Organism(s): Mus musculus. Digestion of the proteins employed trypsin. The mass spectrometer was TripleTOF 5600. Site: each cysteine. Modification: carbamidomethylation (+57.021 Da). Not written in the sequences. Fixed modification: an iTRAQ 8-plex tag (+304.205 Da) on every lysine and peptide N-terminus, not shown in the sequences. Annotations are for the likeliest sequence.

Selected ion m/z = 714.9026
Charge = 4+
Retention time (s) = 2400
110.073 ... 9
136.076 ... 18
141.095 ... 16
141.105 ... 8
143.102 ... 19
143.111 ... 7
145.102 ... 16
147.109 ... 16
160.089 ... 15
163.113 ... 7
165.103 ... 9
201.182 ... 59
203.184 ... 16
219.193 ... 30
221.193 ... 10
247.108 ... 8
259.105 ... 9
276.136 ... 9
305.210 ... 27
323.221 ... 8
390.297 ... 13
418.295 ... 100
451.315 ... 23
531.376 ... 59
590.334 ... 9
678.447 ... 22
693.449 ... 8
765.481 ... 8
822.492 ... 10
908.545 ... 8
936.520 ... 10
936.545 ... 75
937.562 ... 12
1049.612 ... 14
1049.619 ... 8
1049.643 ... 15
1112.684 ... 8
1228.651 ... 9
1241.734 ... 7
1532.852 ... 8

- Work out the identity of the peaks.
  136.076 is imm. Y; 259.105 is internal-SGN; 305.210 is whole tag; 390.297 is a1; 418.295 is b1; 451.315 is y1; 531.376 is b2; 678.447 is b3; 765.481 is b4; 822.492 is b5; 908.545 is a6; 936.545 is b6; 1049.619 is b7; 1112.684 is y4; 1241.734 is y5; 1532.852 is y7

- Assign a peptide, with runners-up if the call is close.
  1. IIFSGNLFQYQEDNKK (very strong)